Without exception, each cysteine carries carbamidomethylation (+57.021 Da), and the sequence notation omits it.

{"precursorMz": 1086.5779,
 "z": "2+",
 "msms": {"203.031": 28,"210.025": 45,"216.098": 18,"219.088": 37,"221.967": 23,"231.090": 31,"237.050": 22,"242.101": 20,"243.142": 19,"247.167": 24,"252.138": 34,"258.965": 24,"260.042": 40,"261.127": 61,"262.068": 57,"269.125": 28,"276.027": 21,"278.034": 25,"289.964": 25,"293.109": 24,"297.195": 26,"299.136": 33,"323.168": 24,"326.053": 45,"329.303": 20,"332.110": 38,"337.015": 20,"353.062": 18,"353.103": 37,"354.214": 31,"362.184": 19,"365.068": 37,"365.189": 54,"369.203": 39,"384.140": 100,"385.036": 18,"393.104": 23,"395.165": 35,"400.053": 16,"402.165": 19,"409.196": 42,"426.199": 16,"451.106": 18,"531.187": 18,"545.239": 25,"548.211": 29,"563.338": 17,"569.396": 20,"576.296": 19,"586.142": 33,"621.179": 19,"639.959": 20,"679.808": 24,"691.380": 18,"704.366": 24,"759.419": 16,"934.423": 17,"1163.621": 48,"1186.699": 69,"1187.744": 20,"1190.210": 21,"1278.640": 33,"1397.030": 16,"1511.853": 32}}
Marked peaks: b(2)+ at 216.10 | b(3)-H2O+ at 269.13 | b(5)-NH3+ at 531.19 | b(5)+ at 548.21 | y(4)+ at 563.34 | y(5)+ at 691.38 | y(10)+ at 1186.70 | y(13)+ at 1511.85
Assignment: NTANM(+15.99)IDPLPLSVVQQFIR - highly likely, 90%
Monoisotopic mass: 2171.1409 Da
Precursor error: +0.2 ppm
Intensity explained: 12%
Cleavages seen: 6 of 18
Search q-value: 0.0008
Protein: Ribosome biogenesis ATPase RIX7 (RIX7, Q07844)
Position in protein: 469-487
Protein's organism: Saccharomyces cerevisiae
Measured neutral mass: 2171.141 Da
Residues whose order the peaks leave open: N1-T2, A3-M5, D7-L9, P10-V14, Q16-R19

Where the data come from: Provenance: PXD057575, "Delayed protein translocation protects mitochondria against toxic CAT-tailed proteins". The sample material stems from Saccharomyces cerevisiae. Experimental condition: material: cells; treatment: GFP-Trap pull-down of NS-mtGFP; medium: SLac-Ura with 0.5% galactose; time: 20 h growth; extract: on-bead tryptic digest. Digestion of the proteins employed trypsin. MS used: impact II. These are deconvoluted peaks, so an ion of higher charge, the precursor included, can appear at its 1+ m/z.